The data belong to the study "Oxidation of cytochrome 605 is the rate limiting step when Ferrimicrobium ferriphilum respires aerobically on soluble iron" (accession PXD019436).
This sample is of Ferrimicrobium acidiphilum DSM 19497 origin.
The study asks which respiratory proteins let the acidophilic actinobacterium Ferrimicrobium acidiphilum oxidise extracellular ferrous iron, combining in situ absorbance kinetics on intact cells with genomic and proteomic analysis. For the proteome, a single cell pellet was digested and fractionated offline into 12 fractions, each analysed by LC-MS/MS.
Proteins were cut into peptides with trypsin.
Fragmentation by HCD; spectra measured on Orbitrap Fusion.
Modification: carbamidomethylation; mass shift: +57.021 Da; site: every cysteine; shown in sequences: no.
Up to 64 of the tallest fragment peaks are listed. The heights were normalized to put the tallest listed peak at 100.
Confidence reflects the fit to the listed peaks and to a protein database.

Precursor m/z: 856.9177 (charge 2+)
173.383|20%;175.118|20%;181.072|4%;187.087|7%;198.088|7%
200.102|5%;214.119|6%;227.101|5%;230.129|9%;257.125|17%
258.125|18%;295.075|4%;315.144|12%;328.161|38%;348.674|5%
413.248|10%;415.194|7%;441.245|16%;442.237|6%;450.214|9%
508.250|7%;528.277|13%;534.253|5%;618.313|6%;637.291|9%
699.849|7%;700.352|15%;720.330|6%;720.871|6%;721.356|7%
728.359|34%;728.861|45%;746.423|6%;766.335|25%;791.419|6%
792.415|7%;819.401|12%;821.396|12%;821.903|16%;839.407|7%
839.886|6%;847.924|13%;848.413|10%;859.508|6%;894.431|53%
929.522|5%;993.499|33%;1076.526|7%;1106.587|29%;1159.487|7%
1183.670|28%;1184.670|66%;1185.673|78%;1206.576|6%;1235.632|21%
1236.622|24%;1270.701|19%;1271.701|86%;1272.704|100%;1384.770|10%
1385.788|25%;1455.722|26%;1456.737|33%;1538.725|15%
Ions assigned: 175.118 is y1 | 230.129 is a2 | 258.125 is b2 | 315.144 is b3 | 508.250 is y4 | 534.253 is internal KEEF | 618.313 is y10(2+) | 637.291 is y5 | 699.849 is y11(2+) | 720.330 is b6 | 728.359 is y12(2+) | 728.861 is y12(2+) 13C | 766.335 is y6 | 819.401 is b7 | 821.396 is y13(2+) | 821.903 is y13(2+) 13C | 847.924 is parent-H2O(2+) | 848.413 is parent-NH3(2+) | 894.431 is y7 | 993.499 is y8 | 1076.526 is b9 | 1106.587 is y9 | 1235.632 is y10 | 1455.722 is y12 | 1456.737 is y12 13C | 1538.725 is b13
Candidate sequences:
  AWGYELVKEEFADR (99%)
Molecular formula: C79H113N19O24
Monoisotopic mass: 1711.8206 Da
Precursor mass error: +0.2 ppm
Explained intensity: 41%
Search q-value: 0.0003
Protein: Isocitrate dehydrogenase [NADP] (icd2, A0A0D8FUQ2)
Protein's organism: Ferrimicrobium acidiphilum
Precursor neutral mass: 1711.821 Da
Probable second peptide in the scan: GAQAISPEVLETAGVIR, charge 2, m/z 855.97; its peaks: 257.125 is b3 | 328.161 is b4 | 441.245 is b5 | 528.277 is b6 | 1183.670 is y11 | 1270.701 is y12